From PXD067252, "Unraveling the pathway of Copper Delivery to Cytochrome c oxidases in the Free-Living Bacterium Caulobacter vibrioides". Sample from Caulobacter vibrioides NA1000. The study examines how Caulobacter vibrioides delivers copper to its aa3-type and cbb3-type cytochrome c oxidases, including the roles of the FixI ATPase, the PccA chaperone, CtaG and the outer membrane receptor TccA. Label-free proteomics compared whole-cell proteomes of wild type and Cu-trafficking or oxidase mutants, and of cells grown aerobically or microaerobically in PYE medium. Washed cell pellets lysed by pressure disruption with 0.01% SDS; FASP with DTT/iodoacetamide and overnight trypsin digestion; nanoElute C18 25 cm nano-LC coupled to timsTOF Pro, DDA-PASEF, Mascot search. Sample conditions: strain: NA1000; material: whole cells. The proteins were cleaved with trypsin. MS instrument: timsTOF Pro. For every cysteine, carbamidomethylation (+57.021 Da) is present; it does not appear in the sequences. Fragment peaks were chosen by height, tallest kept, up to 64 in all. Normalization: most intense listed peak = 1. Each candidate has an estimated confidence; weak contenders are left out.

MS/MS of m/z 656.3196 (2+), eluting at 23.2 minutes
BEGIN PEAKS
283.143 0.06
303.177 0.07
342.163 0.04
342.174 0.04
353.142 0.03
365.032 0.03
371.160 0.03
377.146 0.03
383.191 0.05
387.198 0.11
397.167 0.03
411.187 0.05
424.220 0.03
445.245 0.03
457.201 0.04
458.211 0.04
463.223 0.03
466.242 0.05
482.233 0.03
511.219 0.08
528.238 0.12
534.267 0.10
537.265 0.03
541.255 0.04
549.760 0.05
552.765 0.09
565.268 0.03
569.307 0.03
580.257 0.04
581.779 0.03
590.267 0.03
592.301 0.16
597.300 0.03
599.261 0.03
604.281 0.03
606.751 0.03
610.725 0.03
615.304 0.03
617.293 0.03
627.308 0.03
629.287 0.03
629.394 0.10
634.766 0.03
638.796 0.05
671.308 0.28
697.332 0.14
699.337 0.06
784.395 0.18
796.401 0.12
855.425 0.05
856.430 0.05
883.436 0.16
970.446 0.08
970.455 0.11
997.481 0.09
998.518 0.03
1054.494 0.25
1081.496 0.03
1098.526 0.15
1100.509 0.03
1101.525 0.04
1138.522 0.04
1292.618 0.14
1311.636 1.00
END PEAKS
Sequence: EKGNSVYFPDR 0.99
Elemental formula: C58H86N16O19 | Theoretical neutral mass: 1310.6255 Da | Precursor mass error: -0.7 ppm | Intensity explained: 41% | Bond coverage: 7 of 10 | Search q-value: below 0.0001 | Organism: Caulobacter vibrioides | Neutral mass: 1310.625 Da | Order taken from the database: E1-K2, P9-R11
Annotated peaks: [(1311.636, "precursor"), (1054.494, "y(9)"), (883.436, "y(7)"), (697.332, "y(5)"), (796.401, "y(6)"), (387.198, "y(3)"), (534.267, "y(4)"), (997.481, "y(8)"), (597.300, "b(6)-H2O"), (615.304, "b(6)"), (463.223, "b(8) 2+")]